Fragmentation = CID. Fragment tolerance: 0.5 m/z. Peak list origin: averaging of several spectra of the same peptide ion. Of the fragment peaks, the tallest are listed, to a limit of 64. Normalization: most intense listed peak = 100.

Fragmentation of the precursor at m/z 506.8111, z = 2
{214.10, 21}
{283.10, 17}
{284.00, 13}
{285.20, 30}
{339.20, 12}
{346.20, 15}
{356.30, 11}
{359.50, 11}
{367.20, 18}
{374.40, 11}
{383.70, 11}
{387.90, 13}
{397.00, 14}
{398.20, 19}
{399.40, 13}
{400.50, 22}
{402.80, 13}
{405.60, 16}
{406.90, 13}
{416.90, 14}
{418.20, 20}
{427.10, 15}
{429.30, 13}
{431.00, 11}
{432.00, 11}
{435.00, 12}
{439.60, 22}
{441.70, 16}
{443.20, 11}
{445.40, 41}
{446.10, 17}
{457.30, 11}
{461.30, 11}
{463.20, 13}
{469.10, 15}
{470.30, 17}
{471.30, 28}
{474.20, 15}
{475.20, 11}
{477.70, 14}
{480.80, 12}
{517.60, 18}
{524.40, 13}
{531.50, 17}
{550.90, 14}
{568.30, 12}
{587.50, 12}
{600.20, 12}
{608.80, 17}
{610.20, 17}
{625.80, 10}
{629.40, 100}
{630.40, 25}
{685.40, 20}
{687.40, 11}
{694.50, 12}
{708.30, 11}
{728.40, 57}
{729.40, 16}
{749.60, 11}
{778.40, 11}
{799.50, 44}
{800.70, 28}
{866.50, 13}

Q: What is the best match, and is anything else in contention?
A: VNAVLAGLQK
Confidence: confident, 99%

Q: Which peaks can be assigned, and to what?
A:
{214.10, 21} [b2]
{283.10, 17} [unknown]
{284.00, 13} [unknown]
{285.20, 30} [b3]
{339.20, 12} [unknown]
{346.20, 15} [unknown]
{356.30, 11} [unknown]
{359.50, 11} [unknown]
{367.20, 18} [b4-NH3]
{374.40, 11} [unknown]
{383.70, 11} [unknown]
{387.90, 13} [unknown]
{397.00, 14} [unknown]
{398.20, 19} [unknown]
{399.40, 13} [unknown]
{400.50, 22} [unknown]
{402.80, 13} [unknown]
{405.60, 16} [unknown]
{406.90, 13} [unknown]
{416.90, 14} [unknown]
{418.20, 20} [unknown]
{427.10, 15} [unknown]
{429.30, 13} [unknown]
{431.00, 11} [unknown]
{432.00, 11} [unknown]
{435.00, 12} [unknown]
{439.60, 22} [unknown]
{441.70, 16} [unknown]
{443.20, 11} [unknown]
{445.40, 41} [y4]
{446.10, 17} [unknown]
{457.30, 11} [y9^2+]
{461.30, 11} [unknown]
{463.20, 13} [unknown]
{469.10, 15} [unknown]
{470.30, 17} [unknown]
{471.30, 28} [unknown]
{474.20, 15} [unknown]
{475.20, 11} [unknown]
{477.70, 14} [unknown]
{480.80, 12} [unknown]
{517.60, 18} [unknown]
{524.40, 13} [unknown]
{531.50, 17} [unknown]
{550.90, 14} [unknown]
{568.30, 12} [b6]
{587.50, 12} [unknown]
{600.20, 12} [unknown]
{608.80, 17} [unknown]
{610.20, 17} [unknown]
{625.80, 10} [unknown]
{629.40, 100} [y6]
{630.40, 25} [y6 iso1]
{685.40, 20} [unknown]
{687.40, 11} [unknown]
{694.50, 12} [unknown]
{708.30, 11} [unknown]
{728.40, 57} [y7]
{729.40, 16} [y7 iso1]
{749.60, 11} [unknown]
{778.40, 11} [unknown]
{799.50, 44} [y8]
{800.70, 28} [unknown]
{866.50, 13} [b9]

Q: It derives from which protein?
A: E3 ubiquitin-protein ligase ubr11 (ubr11, O13731), residues 1236 to 1245.

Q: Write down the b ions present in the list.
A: b2, b3, b6 and b9.